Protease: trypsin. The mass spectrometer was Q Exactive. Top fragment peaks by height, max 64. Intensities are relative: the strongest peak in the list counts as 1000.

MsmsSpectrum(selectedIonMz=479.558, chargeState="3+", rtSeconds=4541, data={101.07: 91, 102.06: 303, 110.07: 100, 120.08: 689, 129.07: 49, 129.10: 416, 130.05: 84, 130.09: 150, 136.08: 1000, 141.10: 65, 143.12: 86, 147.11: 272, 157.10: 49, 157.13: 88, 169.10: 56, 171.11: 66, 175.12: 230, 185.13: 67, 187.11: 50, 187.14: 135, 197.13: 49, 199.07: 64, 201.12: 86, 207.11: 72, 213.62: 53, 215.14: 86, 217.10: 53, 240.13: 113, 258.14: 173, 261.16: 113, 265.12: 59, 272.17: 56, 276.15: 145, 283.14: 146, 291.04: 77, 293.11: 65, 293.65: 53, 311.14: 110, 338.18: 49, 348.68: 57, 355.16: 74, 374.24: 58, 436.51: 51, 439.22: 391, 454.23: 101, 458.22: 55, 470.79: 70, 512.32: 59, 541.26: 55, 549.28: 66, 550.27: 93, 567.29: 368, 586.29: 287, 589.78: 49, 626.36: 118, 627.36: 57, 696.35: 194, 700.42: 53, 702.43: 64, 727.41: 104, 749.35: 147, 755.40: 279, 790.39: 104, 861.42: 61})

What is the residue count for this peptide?
The peptide has 11 residues.

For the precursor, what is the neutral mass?
Neutral mass: 1435.652 Da; formula: (m/z − 1.00728) × 3.

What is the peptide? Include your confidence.
EKDVSEYFYEK
Reliability: 99%
Runners-up: nothing close

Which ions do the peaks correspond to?
136.08 [Imm-Y], 120.08 [Imm-F], 129.10 [y1-H2O], 439.22 [y3], 102.06 [a1], 586.29 [y4], 147.11 [y1], 258.14 [b2], 130.09 [y1-NH3], 749.35 [y5], 283.14 [internal YF-CO], 276.15 [y2], 240.13 [b2-H2O], 311.14 [internal YF], 454.23 [b4-H2O], 355.16 [b3-H2O], 293.11 [internal EY], 265.12 [internal EY-CO], 169.10 [internal VS-H2O], 541.26 [b5-H2O], 293.65 [y4++], 187.11 [internal VS]

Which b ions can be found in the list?
b2.